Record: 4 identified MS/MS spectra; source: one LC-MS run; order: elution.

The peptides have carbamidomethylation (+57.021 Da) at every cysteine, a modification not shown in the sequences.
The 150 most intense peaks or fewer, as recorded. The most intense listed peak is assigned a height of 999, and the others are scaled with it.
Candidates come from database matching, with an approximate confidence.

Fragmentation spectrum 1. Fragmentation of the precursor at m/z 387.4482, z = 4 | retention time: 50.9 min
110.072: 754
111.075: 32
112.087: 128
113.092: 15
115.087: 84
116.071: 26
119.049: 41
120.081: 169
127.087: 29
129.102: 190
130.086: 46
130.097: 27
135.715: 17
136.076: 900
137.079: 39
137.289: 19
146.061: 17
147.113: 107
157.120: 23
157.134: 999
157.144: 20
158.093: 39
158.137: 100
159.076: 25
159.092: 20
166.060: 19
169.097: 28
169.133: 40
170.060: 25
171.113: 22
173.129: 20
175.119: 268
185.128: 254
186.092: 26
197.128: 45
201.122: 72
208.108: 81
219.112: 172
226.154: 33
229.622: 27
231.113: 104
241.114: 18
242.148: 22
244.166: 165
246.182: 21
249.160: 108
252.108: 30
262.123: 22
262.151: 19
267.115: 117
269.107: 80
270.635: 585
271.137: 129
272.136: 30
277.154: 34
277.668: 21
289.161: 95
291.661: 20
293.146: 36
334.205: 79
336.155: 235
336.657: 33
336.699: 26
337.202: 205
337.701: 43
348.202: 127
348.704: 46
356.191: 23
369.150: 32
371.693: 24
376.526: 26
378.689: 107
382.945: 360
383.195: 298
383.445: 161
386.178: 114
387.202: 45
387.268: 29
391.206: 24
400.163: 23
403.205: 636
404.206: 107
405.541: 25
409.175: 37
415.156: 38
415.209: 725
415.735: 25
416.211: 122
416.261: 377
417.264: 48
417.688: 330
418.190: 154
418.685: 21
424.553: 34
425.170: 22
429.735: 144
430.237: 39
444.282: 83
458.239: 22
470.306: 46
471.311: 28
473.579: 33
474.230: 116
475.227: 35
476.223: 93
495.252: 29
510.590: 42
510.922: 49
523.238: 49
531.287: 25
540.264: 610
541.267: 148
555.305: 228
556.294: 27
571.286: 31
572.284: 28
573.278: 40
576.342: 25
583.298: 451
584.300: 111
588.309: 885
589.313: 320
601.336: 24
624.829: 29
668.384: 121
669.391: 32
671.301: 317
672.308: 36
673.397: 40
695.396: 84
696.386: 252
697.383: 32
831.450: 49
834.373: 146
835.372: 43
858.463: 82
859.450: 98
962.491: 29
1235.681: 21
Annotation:
175.119: y1
289.161: y2
403.205: y3
540.264: y4
270.635: y4 2+
671.301: y5
336.155: y5 2+
834.373: y6
417.688: y6 2+
474.230: y7 2+
424.553: y10 3+
473.579: y11 3+
158.093: y1-NH3
272.136: y2-NH3
523.238: y4-NH3
262.123: y4-NH3 2+
409.175: y6-NH3 2+
415.209: b3-NH3
208.108: b3-NH3 2+
583.298: b5-NH3
291.661: b5-H2O 2+
695.396: b6-H2O
696.386: b6-NH3
348.202: b6-H2O 2+
858.463: b7-H2O
859.450: b7-NH3
429.735: b7-H2O 2+
495.252: b8-H2O 2+
382.945: precursor-H2O 4+
383.195: precursor-NH3 4+
157.134: internal AI-CO
169.097: internal PA
185.128: internal AI
249.160: internal IY-CO
252.108: internal HN
269.107: internal MH
277.154: internal IY
110.072: immonium H
112.087: immonium R-NH3
120.081: immonium F
136.076: immonium Y
111.075: immonium H isotope
113.092: immonium R-NH3 isotope
137.079: immonium Y isotope
158.137: internal AI-CO isotope
271.137: y4 2+ isotope
336.657: y5 2+ isotope
348.704: b6-H2O 2+ isotope
383.445: precursor-NH3 4+ isotope
404.206: y3 isotope
416.211: b3-NH3 isotope
418.190: y6 2+ isotope
430.237: b7-H2O 2+ isotope
541.267: y4 isotope
584.300: b5-NH3 isotope
672.308: y5 isotope
697.383: b6-NH3 isotope
835.372: y6 isotope
Best candidate: QFRPAIYMHNNR
Estimated confidence: 99%
Not ruled out: nothing close
Chemical formula: C68H103N23O17S; Error: +0.9 ppm; Cleavages seen: 9 of 11; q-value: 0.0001

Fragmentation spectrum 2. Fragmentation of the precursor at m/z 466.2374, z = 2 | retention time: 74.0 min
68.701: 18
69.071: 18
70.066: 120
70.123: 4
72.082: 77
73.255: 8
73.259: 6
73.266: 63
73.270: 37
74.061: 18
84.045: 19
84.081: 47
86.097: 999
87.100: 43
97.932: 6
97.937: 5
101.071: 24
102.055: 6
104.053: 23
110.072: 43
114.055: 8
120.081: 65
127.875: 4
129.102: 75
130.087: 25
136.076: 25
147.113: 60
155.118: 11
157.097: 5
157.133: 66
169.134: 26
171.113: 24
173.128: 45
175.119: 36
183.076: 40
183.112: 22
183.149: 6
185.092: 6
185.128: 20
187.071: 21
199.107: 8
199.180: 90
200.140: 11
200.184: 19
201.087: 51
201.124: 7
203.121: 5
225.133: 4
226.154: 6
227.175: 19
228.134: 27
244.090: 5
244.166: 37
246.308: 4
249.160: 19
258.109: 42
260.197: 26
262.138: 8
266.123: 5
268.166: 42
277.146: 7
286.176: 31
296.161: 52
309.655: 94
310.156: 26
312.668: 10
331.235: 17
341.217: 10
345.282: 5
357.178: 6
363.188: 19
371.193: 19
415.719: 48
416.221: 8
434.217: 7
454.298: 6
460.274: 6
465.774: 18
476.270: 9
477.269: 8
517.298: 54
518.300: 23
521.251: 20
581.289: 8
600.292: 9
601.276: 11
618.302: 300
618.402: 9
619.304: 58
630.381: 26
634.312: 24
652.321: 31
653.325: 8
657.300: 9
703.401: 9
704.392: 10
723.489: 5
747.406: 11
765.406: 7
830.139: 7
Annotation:
175.119: y1
434.217: y3
521.251: y4
618.302: y5
309.655: y5 2+
114.055: b1
201.087: b2
600.292: y5-H2O
601.276: y5-NH3
183.076: b2-H2O
296.161: b3-H2O
286.176: a3
157.097: internal PS-CO
173.128: internal SI-CO
183.112: internal SI-H2O
185.092: internal PS
201.124: internal SI
70.066: immonium P
84.045: immonium Q-NH3
86.097: immonium L/I
101.071: immonium Q
104.053: immonium M
87.100: immonium L/I isotope
310.156: y5 2+ isotope
619.304: y5 isotope
Best candidate: (ac)-ASIPSMQR
Estimated confidence: 90%
Not ruled out: nothing close
Chemical formula: C38H66N12O13S; Error: +1.0 ppm; Cleavages seen: 6 of 7; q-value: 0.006

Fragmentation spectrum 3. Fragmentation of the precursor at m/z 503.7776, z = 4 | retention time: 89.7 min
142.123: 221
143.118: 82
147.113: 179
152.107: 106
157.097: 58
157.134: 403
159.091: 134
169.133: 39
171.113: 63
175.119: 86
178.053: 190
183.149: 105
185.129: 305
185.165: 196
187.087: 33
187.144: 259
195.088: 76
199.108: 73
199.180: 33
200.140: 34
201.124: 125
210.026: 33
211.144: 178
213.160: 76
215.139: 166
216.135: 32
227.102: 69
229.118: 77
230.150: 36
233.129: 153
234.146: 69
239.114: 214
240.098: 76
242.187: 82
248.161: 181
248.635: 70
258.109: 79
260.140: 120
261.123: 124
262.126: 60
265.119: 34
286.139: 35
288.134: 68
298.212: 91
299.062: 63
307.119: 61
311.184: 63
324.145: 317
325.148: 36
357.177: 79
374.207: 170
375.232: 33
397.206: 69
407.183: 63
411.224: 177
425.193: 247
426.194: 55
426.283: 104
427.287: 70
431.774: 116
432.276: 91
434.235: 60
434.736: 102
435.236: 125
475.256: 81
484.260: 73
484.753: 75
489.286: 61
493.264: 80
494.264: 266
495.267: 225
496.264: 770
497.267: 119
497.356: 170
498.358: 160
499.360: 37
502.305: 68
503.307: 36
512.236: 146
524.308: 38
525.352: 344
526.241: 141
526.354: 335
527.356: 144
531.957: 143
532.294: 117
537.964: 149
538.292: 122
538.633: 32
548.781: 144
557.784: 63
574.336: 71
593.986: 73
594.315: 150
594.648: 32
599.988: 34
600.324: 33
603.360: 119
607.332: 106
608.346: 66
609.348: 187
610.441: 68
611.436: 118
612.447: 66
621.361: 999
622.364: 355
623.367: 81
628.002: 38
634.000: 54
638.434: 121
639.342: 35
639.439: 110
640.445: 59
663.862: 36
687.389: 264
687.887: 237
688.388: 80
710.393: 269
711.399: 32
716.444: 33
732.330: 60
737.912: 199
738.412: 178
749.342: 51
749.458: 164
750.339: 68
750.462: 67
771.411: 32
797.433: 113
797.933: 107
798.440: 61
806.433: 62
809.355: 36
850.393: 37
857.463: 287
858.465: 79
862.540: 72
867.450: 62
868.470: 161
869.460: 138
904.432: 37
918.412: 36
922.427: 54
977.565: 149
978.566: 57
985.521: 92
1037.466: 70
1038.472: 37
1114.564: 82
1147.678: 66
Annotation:
147.113: y1
248.161: y2
411.224: y3
524.308: y4
621.361: y5
311.184: y5 2+
749.458: y6
375.232: y6 2+
862.540: y7
431.774: y7 2+
977.565: y8
489.286: y8 2+
1147.678: y10
574.336: y10 2+
687.389: y12 2+
737.912: y13 2+
537.964: y14 3+
599.988: y15 3+
215.139: b2
230.150: y2-H2O
797.433: y14-H2O 2+
904.432: b8-H2O
187.144: a2
286.139: internal GID
374.207: internal PLY
397.206: internal PEGI
407.183: internal TWH-H2O
425.193: internal TWH
475.256: internal PLYT
502.305: internal KPLY
512.236: internal PEGID
526.241: internal TWHT
159.091: immonium W
426.194: internal TWH isotope
432.276: y7 2+ isotope
503.307: internal KPLY isotope
600.324: y15 3+ isotope
622.364: y5 isotope
623.367: y5 2nd isotope
687.887: y12 2+ isotope
688.388: y12 2+ 2nd isotope
738.412: y13 2+ isotope
750.462: y6 isotope
797.933: y14-H2O 2+ isotope
798.440: y14-H2O 2+ 2nd isotope
978.566: y8 isotope
Best candidate: LTWHTPEGIDIKPLYTK
Estimated confidence: 99%
Not ruled out: nothing close
Chemical formula: C95H146N22O26; Error: +1.7 ppm; Cleavages seen: 13 of 16; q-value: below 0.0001
Probable second peptide in the scan: ALLVEQFTLPHSR (3+), giving y1 175.119, b2 185.129, b3 298.212, y4 496.264, y5 609.348, y6 710.393, y7 857.463, y8 985.521, y9 1114.564

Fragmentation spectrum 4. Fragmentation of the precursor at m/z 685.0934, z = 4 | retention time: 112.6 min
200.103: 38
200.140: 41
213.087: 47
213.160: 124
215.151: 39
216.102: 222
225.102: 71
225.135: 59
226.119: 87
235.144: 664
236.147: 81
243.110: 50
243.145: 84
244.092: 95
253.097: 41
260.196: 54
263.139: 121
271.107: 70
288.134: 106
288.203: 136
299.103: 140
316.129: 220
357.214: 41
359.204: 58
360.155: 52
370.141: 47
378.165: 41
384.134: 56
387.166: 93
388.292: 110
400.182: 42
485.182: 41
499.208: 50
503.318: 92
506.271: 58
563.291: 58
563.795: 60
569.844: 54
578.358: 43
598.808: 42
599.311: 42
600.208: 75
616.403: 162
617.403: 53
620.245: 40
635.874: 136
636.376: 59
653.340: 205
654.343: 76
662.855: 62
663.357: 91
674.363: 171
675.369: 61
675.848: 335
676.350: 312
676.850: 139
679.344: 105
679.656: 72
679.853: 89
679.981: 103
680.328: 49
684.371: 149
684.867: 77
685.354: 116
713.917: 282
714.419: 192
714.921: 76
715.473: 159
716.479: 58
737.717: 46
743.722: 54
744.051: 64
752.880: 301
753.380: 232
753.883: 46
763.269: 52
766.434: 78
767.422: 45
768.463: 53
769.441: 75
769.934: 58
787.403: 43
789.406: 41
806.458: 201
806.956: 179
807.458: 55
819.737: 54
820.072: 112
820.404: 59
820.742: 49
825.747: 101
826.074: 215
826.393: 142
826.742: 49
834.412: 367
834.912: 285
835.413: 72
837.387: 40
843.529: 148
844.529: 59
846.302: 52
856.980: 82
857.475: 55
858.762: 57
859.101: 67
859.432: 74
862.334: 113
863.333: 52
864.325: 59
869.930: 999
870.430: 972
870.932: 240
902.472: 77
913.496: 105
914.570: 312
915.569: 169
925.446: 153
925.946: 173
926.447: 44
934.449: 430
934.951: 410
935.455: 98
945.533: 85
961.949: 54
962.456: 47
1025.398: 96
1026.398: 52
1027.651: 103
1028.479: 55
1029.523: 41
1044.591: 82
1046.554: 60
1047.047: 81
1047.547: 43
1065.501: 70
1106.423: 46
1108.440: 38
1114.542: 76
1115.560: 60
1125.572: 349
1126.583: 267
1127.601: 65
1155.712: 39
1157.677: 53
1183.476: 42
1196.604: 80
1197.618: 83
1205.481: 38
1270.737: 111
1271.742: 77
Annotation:
260.196: y2
388.292: y3
503.318: y4
616.403: y5
715.473: y6
843.529: y7
914.570: y8
1027.651: y9
1155.712: y10
578.358: y10 2+
1270.737: y11
635.874: y11 2+
713.917: y13 2+
806.458: y15 2+
856.980: y16 2+
1046.554: y19 2+
743.722: y20 3+
787.403: y21 3+
825.747: y22 3+
858.762: y23 3+
263.139: b2
378.165: b3
862.334: b7
1025.398: b8
1183.476: b10
569.844: y10-NH3 2+
769.441: y14-NH3 2+
360.155: b3-H2O
1108.440: b9-H2O
235.144: a2
243.110: internal GQG
357.214: internal IDK
384.134: internal DMH
400.182: internal QGVD
485.182: internal DMHT
236.147: a2 isotope
617.403: y5 isotope
636.376: y11 2+ isotope
714.419: y13 2+ isotope
714.921: y13 2+ 2nd isotope
716.479: y6 isotope
744.051: y20 3+ isotope
806.956: y15 2+ isotope
807.458: y15 2+ 2nd isotope
826.074: y22 3+ isotope
844.529: y7 isotope
857.475: y16 2+ isotope
859.101: y23 3+ isotope
859.432: y23 3+ 2nd isotope
863.333: b7 isotope
915.569: y8 isotope
1026.398: b8 isotope
1047.047: y19 2+ isotope
1047.547: y19 2+ 2nd isotope
1271.742: y11 isotope
Best candidate: YVDMHTDYTGQGVDQLAQVIDKIK
Estimated confidence: 99%
Not ruled out: nothing close
Chemical formula: C120H189N31O40S; Error: +0.6 ppm; Cleavages seen: 20 of 23; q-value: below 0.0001

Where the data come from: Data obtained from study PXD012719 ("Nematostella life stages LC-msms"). Source organism: Nematostella vectensis. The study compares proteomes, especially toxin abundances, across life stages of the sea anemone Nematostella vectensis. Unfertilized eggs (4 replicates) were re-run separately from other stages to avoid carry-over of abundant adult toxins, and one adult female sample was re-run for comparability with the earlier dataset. The protein sample was treated with trypsin for digestion. Acquired on Q Exactive with HCD.